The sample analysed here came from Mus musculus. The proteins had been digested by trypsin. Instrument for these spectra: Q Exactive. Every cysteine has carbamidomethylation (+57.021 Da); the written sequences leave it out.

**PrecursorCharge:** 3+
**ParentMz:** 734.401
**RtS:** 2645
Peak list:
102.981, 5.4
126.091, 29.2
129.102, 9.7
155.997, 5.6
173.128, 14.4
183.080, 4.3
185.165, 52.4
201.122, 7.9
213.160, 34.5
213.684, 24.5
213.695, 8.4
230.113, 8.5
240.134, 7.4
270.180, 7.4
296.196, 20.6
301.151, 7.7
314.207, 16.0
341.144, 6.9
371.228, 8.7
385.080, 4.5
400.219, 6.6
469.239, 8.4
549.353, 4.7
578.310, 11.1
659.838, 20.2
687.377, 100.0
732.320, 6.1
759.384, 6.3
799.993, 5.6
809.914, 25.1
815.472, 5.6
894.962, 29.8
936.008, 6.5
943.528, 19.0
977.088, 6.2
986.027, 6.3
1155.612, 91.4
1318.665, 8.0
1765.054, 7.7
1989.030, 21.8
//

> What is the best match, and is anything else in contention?
- IVTVK(+42.01)TQAYPDQKPGTSGLR, 0.99

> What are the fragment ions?
687.377 -> y7+ | 815.472 -> y8+ | 943.528 -> y9+ | 1155.612 -> y11+ | 578.310 -> y11++ | 1318.665 -> y12+ | 659.838 -> y12++ | 759.384 -> y14++ | 809.914 -> y15++ | 894.962 -> y16++ | 1989.030 -> y18+ | 213.160 -> b2+ | 314.207 -> b3+ | 986.027 -> y18-H2O++ | 296.196 -> b3-H2O+ | 185.165 -> a2+ | 173.128 -> internal VT-CO | 201.122 -> internal VT | 230.113 -> internal TQ | 270.180 -> internal VK(+42.01) | 301.151 -> internal TQA | 341.144 -> internal PDQ | 371.228 -> internal TVK(+42.01) | 400.219 -> internal K(+42.01)TQ | 469.239 -> internal PDQK | 126.091 -> imm K(ac)-NH3

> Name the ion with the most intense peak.
You are looking at y7+ at m/z 687.377, which corresponds to the last 7 residues (PGTSGLR), charge 1+.

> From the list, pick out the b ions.
b2 and b3.